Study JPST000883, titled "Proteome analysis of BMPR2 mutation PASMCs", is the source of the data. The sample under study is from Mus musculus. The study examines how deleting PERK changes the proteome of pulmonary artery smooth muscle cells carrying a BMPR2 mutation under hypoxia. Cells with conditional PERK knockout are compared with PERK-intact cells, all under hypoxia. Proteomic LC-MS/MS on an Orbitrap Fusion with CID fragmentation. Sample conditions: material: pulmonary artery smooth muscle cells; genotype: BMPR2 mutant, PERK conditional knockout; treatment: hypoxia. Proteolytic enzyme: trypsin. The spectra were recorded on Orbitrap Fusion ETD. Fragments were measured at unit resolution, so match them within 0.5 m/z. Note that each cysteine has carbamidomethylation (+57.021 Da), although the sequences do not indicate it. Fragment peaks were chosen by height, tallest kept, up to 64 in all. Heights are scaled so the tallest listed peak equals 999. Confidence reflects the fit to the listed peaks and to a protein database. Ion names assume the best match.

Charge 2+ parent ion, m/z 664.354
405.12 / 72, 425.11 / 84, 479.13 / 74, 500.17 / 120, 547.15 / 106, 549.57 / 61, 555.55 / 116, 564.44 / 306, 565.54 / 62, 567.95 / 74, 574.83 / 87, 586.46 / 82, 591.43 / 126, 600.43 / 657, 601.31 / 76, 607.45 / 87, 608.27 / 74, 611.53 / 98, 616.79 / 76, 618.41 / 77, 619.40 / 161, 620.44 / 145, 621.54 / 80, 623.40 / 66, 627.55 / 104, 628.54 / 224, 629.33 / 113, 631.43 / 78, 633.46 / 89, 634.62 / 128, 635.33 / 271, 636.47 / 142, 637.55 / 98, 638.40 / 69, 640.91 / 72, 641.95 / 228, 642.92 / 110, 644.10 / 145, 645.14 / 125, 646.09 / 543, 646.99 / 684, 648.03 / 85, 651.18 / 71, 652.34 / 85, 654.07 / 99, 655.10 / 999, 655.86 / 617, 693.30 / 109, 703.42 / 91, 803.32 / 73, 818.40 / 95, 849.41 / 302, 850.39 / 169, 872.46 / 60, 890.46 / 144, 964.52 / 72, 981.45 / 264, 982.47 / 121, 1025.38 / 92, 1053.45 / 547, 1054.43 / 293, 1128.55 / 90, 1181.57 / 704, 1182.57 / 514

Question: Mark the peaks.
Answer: 693.30 y6+, 849.41 y7+, 964.52 y8+, 564.44 y9++, 479.13 b4+, 635.33 b5+, 803.32 b7+, 890.46 b8+, 1053.45 b9+, 1181.57 b10+, 591.43 b10++, 618.41 b5-NH3+, 872.46 b8-H2O+, 655.10 precursor-H2O++, 636.47 b5+ isotope, 850.39 y7+ isotope, 1054.43 b9+ isotope, 1182.57 b10+ isotope

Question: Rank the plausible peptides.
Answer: SLYDRPASYKK
ID confidence: 0.99
Alternative assignments: -

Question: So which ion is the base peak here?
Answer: m/z 655.10: precursor-H2O++, the whole peptide after loss of water.

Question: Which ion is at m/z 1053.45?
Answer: m/z 1053.45 represents b9+, namely the first 9 residues (SLYDRPASY), charge 1+.

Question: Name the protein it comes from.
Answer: Platelet-derived growth factor receptor alpha (Pdgfra, P26618), residues 760 to 770.